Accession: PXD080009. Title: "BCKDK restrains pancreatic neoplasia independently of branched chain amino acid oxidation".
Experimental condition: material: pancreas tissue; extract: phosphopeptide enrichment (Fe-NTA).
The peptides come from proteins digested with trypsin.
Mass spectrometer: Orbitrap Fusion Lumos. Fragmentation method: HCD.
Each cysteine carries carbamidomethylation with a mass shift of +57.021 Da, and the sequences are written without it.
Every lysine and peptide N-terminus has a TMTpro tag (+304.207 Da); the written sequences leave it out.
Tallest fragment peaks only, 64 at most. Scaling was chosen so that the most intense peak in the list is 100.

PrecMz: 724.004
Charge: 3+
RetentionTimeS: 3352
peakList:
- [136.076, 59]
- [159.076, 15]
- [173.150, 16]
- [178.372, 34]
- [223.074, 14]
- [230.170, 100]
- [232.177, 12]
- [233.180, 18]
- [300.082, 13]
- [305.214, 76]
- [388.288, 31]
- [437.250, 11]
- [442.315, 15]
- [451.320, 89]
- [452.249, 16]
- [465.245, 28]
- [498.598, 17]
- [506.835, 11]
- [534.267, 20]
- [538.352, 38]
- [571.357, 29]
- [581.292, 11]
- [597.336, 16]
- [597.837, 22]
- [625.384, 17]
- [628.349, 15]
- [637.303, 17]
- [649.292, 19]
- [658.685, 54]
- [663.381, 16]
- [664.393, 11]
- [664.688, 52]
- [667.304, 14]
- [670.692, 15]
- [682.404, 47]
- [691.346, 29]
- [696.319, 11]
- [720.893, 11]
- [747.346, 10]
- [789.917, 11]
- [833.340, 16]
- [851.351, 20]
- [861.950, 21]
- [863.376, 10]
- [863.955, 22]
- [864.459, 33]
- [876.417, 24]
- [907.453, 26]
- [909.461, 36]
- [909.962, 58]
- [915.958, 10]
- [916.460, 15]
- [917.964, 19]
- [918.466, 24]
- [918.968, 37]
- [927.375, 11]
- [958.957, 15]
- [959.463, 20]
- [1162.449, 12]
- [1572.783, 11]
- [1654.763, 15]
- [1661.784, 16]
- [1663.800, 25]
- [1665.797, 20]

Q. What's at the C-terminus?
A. K, lysine.

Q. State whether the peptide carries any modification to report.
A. Yes. Modification(s): phosphorylation on S2 and phosphorylation on S4.

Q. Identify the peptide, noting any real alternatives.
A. CS[+79.9663]DS[+79.9663]DEEKK, 0.99

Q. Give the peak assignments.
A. 305.214 is intact tag, 437.250 is a1, 442.315 is y2++, 451.320 is y1, 465.245 is b1, 506.835 is y3++, 534.267 is b2-H3PO4, 571.357 is y4++, 649.292 is b3-H3PO4, 663.381 is y6-H3PO4++, 691.346 is precursor-H3PO4+++, 720.893 is y7-H3PO4++